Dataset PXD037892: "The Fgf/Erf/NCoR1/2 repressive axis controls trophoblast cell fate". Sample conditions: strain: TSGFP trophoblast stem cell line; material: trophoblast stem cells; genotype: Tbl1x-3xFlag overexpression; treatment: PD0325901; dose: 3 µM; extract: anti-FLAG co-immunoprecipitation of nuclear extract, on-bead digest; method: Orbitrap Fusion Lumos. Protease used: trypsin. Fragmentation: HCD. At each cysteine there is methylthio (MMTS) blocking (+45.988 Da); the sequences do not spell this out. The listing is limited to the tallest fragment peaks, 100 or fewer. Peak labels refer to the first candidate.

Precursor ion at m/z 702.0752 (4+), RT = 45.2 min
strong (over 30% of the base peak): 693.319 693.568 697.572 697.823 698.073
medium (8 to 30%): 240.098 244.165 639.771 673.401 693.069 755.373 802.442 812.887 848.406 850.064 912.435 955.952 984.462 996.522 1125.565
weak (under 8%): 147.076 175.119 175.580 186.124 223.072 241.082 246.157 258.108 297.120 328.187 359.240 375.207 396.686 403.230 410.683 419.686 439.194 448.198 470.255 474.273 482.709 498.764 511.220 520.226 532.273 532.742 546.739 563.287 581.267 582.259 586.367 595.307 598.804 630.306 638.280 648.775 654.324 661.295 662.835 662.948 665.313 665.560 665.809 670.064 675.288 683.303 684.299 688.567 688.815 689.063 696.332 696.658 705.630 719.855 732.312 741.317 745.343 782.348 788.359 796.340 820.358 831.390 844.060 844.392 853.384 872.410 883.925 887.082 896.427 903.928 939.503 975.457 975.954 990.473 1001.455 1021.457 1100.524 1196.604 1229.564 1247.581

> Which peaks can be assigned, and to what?
ion	m/z
y1 +R	175.119
y2 +A	246.157
y3 +I	359.240
y5 +NL	586.367
y6 +S	673.401
y7 +E	802.442
y8 +H	939.503
y8++	470.255
y9 +G	996.522
y9++	498.764
y10 +E	1125.565
y10++	563.287
y11 +A	1196.604
y11++	598.804
y12++ +Q	662.835
y13++ +N	719.855
y14++ +A	755.373
y15++ +D	812.887
y16++ +A	848.406
y17++ +A	883.925
y18++ +G	912.435
y19++ +S	955.952
y20++ +G	984.462
y22+++ +EH	745.343
y23+++ +E	788.359
y25+++ +GK	850.064
b2 +EQ	258.108
b7++	419.686
b8++ +G	448.198
b10++ +SG	520.226
b13++ +AAD	648.775
b14++ +A	684.299
b15++ +N	741.317
y12-NH3++	654.324
y18-NH3++	903.928
y20-H2O++	975.457
y20-NH3++	975.954
b2-H2O	240.098
b2-NH3	241.082
b3-H2O	297.120
b6-H2O	683.303
b7-H2O	820.358
b7-H2O++	410.683
b8-H2O++	439.194
b9-H2O++	482.709
b10-H2O++	511.220
b11-H2O++	546.739
b12-H2O++	582.259
b13-H2O++	639.771
b14-H2O++	675.288
b15-H2O++	732.312
b16-H2O++	796.340
precursor-H2O++++	697.572
precursor-NH3++++	697.823
internal-GK	186.124
precursor-NH3++++ 13C	698.073

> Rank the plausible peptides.
EQGKEEHGSGAADANQAEGHESNLIAR
Posterior probability: 99%
Likely co-fragmented peptide: RAGELTEDEVER, 2+, precursor 702.34. Ions: y3 403.230, y4 532.273, b8 872.410, y8 990.473, b9 1001.455, b10 1100.524, b11 1229.564, y11 1247.581